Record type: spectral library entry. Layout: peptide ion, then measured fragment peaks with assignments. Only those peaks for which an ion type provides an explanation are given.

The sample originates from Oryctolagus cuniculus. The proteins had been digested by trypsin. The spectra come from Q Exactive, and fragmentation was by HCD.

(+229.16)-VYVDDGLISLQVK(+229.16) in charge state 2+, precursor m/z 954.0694
(101.0712 58) immonium Q,
(230.1699 1000) tag ion,
(284.1989 42) internal-GLI,
(301.2435 344) a1,
(329.2386 495) b1,
(376.2755 480) y1,
(464.3071 60) a2,
(475.3447 279) y2,
(492.3017 297) b2,
(591.3693 117) b3,
(603.4021 206) y3,
(706.3958 229) b4,
(716.4880 79) y4,
(803.5193 222) y5,
(821.4219 292) b5,
(878.4426 152) b6,
(916.5991 84) y6,
(991.5272 133) b7,
(1086.7026 189) y8,
(1104.6145 58) b8,
(1201.7283 66) y9,
(1316.7540 61) y10,
(1415.8154 72) y11
Match confidence: 99%

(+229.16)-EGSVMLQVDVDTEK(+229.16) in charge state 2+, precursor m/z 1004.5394
(104.0533 71) immonium M,
(230.1702 1000) tag ion,
(331.2181 100) a1,
(359.2125 233) b1,
(376.2748 362) y1,
(416.2350 135) b2,
(475.2719 101) a3,
(503.2664 396) b3,
(505.3181 91) y2,
(574.3393 260) a4,
(602.3348 429) b4,
(606.3655 331) y3,
(721.3886 105) y4,
(733.3744 506) b5,
(788.4055 117) y12-17^2,
(820.4575 89) y5,
(846.4573 264) b6,
(935.4844 143) y6,
(974.5173 119) b7,
(996.0231 89) precursor-17^2,
(1073.5868 112) b8,
(1188.6080 188) b9
Match confidence: 99%